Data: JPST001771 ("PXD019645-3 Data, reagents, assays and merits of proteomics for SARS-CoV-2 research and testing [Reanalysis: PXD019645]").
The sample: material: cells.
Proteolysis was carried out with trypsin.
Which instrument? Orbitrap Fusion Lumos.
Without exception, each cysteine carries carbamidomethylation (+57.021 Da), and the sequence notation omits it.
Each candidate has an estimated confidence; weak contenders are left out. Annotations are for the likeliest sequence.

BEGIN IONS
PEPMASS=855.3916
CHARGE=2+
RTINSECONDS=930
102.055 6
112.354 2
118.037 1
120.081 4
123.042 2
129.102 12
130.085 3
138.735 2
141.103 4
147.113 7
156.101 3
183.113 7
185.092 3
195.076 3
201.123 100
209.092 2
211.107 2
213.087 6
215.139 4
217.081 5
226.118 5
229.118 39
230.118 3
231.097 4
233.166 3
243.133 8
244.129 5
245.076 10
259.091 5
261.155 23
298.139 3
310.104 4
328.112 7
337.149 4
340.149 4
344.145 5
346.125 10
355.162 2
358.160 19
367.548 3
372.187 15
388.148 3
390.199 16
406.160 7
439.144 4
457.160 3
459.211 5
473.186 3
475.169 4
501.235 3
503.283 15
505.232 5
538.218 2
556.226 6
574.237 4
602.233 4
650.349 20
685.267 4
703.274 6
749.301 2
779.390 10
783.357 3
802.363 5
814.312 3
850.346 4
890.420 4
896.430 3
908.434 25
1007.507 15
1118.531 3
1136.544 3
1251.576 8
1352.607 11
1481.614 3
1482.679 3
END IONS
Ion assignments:
- 147.113: y1
- 261.155: y2
- 390.199: y3
- 503.283: y4
- 650.349: y5
- 779.390: y6
- 908.434: y7
- 1007.507: y8
- 1136.544: y9
- 1251.576: y10
- 1352.607: y11
- 229.118: b2
- 358.160: b3
- 459.211: b4
- 574.237: b5
- 703.274: b6
- 129.102: y1-H2O
- 130.085: y1-NH3
- 244.129: y2-NH3
- 372.187: y3-H2O
- 890.420: y7-H2O
- 1118.531: y9-H2O
- 211.107: b2-H2O
- 340.149: b3-H2O
- 556.226: b5-H2O
- 685.267: b6-H2O
- 201.123: a2
- 213.087: int(ET-H2O)
- 215.139: int(LE-CO)
- 217.081: int(TD)
- 231.097: int(ET)
- 243.133: int(LE)
- 245.076: int(DE)
- 259.091: int(EE)
- 328.112: int(ETD-H2O)
- 344.145: int(DEV)
- 346.125: int(ETD)
- 388.148: int(EEF-H2O)
- 406.160: int(EEF)
- 473.186: int(DEVE)
- 475.169: int(ETDE)
- 505.232: int(VEEF)
- 102.055: imm E
- 120.081: imm F
Putative peptide: DLETDEVEEFLENK (prob. 99%)
Mods: none
Elemental formula: C73H112N16O31
Mass error: +0.4 ppm
Explained intensity: 83%
Bonds covered: 12 of 13
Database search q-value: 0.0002
Neutral mass: 1708.769 Da
Residues whose order the peaks leave open: D1-L2